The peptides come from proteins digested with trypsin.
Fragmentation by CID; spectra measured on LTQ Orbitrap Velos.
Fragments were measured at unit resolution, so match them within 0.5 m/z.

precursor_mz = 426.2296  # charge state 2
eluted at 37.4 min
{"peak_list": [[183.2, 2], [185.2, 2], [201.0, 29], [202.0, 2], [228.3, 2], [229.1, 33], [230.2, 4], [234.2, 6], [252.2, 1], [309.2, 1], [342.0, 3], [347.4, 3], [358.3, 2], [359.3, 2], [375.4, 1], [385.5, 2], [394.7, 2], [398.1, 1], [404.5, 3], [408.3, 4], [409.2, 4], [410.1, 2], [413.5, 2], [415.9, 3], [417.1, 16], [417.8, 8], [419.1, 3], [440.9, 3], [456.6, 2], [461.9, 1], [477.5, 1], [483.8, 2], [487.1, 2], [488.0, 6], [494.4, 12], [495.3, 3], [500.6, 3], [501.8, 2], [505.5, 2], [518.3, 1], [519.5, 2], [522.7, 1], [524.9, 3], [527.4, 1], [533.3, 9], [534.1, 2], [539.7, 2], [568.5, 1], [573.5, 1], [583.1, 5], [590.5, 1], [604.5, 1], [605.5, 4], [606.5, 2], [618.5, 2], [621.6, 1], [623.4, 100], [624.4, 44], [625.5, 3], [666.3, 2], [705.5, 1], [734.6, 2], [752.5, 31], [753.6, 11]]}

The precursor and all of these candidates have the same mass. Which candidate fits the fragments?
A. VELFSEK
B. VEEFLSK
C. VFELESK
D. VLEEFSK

Option B. Matched b and y ions per candidate: 5 for A, 10 for B, 5 for C and 5 for D.

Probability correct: 0.99
Labelled peaks:
m/z 229.1: b2
m/z 234.2: y2
m/z 347.4: y3
m/z 417.1: prec-H2O 2+
m/z 494.4: y4
m/z 495.3: y4 13C
m/z 623.4: y5
m/z 624.4: y5 13C
m/z 752.5: y6
m/z 753.6: y6 13C